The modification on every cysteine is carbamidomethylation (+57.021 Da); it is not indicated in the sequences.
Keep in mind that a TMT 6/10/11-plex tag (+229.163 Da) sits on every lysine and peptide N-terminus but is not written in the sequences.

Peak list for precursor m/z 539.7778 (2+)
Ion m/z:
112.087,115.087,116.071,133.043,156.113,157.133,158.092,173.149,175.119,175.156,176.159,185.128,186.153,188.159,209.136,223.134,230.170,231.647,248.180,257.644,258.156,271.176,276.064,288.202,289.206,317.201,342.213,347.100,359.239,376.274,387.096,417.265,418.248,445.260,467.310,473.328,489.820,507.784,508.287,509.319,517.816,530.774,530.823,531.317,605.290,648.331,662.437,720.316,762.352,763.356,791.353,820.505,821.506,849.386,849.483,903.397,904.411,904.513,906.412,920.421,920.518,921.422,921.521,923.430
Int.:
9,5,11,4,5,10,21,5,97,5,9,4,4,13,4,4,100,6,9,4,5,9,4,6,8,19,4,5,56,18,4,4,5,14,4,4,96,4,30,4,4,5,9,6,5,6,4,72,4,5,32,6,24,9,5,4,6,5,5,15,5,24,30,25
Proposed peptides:
1) SQCDAIR | 99%
PTMs: only the fixed ones
Molecular formula: C40[13C]4H76N13[15N]O15S
Calculated mass: 1077.5440 Da
Precursor error: -2.7 ppm
Matched intensity: 51%
Cleavages seen: 6 of 6
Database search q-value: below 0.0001
Protein match: WD repeat-containing protein 11 (Wdr11, Q8K1X1)
Species: Mus musculus
Measured neutral mass: 1077.541 Da
Order not shown by the fragments: none
Fragment assignments: imm. R-17 at 112.087, imm. C(cam) at 133.043, y1-17 at 158.092, y1 at 175.119, tag ion at 230.170, y2-17 at 271.176, y2 at 288.202, a1 at 289.206, b1 at 317.201, y3-17 at 342.213, int CDA at 347.100, y3 at 359.239, a2 at 417.265, b2 at 445.260, precursor-18^2 at 530.774, b3 at 605.290, b4 at 720.316, y6 at 762.352, a5 at 763.356, b5 at 791.353

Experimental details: The sample was sourced from Mus musculus. Sample conditions: material: CD4+ T cell blasts; extract: streptavidin affinity purification; mixed: p110δ-AviTag vs control pull-down, unstimulated vs TCR-stimulated. The digestion used trypsin. Fragment spectra were generated by HCD and measured on Q Exactive Plus.